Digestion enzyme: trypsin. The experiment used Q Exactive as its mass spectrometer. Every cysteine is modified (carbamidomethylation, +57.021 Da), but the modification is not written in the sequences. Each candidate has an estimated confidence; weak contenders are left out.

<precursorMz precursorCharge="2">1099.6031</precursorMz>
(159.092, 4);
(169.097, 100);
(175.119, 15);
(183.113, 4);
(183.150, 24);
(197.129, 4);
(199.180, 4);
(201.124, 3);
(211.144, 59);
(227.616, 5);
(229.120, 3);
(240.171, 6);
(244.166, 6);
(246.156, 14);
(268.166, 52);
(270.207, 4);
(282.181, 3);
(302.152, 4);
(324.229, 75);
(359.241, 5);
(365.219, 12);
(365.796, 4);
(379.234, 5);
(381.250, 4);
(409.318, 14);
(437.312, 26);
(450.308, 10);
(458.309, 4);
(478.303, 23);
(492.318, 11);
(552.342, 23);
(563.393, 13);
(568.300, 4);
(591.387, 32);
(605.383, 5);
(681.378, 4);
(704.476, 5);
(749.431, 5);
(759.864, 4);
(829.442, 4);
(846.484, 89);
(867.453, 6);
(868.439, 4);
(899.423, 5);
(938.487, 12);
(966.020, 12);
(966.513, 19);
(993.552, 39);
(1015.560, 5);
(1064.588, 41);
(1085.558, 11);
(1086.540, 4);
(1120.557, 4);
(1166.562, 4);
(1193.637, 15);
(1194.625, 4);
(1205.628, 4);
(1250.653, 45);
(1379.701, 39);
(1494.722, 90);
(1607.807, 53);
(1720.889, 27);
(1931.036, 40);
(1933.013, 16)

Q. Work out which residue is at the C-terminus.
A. Arginine, i.e. R.

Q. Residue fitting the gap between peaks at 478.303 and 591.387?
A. The observed gap, 113.084, agrees with the residue mass of leucine or isoleucine (L/I), 113.084.

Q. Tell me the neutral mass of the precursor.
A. 2197.192 Da. Working: subtract the proton mass 1.00728 from the m/z, then multiply by 2.

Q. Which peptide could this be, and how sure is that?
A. PAVPLLIDEGEAFPGSFVIAR, confident, 99%

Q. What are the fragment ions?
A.
175.119,y1
246.156,y2
359.241,y3
458.309,y4
605.383,y5
749.431,y7
846.484,y8
993.552,y9
1064.588,y10
1193.637,y11
1250.653,y12
1379.701,y13
1494.722,y14
1607.807,y15
1720.889,y16
1931.036,y18
966.020,y18++
1015.560,y19++
169.097,b2
268.166,b3
365.219,b4
478.303,b5
591.387,b6
704.476,b7
240.171,a3
450.308,a5
563.393,a6
183.150,internal-PL-CO
197.129,internal-VP
201.124,internal-ID-CO
211.144,internal-PL
229.120,internal-ID
302.152,internal-FPG
324.229,internal-PLL
381.250,internal-AVPL
437.312,internal-PLLI
552.342,internal-PLLID
681.378,internal-PLLIDE
966.513,y18++ isotope

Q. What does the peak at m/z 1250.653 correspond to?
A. m/z 1250.653 represents y12, namely the last 12 residues (GEAFPGSFVIAR), charge 1+.